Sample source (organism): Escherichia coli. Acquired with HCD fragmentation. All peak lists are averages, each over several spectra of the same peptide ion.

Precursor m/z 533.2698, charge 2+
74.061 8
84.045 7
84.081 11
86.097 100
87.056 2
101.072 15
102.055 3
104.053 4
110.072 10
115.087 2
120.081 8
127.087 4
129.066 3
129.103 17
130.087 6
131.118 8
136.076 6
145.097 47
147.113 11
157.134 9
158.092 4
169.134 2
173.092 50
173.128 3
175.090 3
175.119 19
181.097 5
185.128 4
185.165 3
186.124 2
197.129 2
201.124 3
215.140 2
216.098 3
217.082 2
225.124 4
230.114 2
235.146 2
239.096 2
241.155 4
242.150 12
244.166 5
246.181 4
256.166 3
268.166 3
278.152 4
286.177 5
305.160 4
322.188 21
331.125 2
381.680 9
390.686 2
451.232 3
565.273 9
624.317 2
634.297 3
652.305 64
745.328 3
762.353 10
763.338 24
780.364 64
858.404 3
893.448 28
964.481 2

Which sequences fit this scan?
TAIQSNEFR [high]

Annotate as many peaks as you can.
a1 at 74.061 | imm E-H2O at 84.045 | imm L/I at 86.097 | imm N at 87.056 | imm Q at 101.072 | imm E at 102.055 | imm F at 120.081 | a2 at 145.097 | int(AI-CO) at 157.134 | y1-NH3 at 158.092 | b2 at 173.092 | y1 at 175.119 | int(AI) at 185.128 | int(QS) at 216.098 | int(IQ) at 242.150 | b3-H2O at 268.166 | b3 at 286.177 | y2-NH3 at 305.160 | y2 at 322.188 | int(SNE) at 331.125 | y6-H2O^2 at 381.680 | y6^2 at 390.686 | y3 at 451.232 | y4 at 565.273 | y5-H2O at 634.297 | y5 at 652.305 | y6-H2O at 762.353 | y6-NH3 at 763.338 | y6 at 780.364 | y7 at 893.448 | y8 at 964.481

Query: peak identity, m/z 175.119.
The identity of the m/z 175.119 peak is y1: the last residue (R), charge 1+.

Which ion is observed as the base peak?
The identity of the m/z 86.097 peak is imm L/I: the immonium ion of leucine or isoleucine.

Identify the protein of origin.
Cold shock-like protein CspG (cspG, P0A978), residues 35 to 43.